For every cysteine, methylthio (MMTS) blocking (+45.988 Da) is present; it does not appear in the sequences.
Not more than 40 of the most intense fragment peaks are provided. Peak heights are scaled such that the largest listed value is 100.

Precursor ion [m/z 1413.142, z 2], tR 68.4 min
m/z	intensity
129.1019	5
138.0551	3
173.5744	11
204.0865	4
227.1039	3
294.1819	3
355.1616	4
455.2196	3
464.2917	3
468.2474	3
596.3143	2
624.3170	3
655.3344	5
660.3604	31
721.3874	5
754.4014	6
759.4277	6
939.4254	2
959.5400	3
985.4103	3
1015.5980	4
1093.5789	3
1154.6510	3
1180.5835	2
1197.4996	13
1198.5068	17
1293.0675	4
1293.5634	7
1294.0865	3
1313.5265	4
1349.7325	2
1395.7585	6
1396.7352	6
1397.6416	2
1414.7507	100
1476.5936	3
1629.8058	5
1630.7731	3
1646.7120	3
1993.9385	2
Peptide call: IKPEGAIQNNDGLYDPDCDEQGLFK [high, 90%]
Mods: only the fixed ones
Theoretical neutral mass: 2824.2684 Da
Intensity explained: 17%
Bonds covered: 6 of 24
From protein: Epithelial cell adhesion molecule (Epcam, Q99JW5)
Fragment ions: 129.10 y1-H2O, 294.18 y2, 464.29 y4, 721.39 y6, 985.41 y8, 1180.58 b11, 1197.50 y10, 1198.51 y10 iso1

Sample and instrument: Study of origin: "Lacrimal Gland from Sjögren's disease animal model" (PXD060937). Sample organism: Mus musculus. The sample: material: lacrimal gland; strain: NOR/LtJ (NOD-derived); health: Sjögren's disease model (dry eye); time: 38 weeks of age; extract: urea lysate, S-Trap tryptic digest. Cleavage enzyme: trypsin. For these measurements the instrument was Orbitrap Fusion ETD and fragmentation was done by HCD.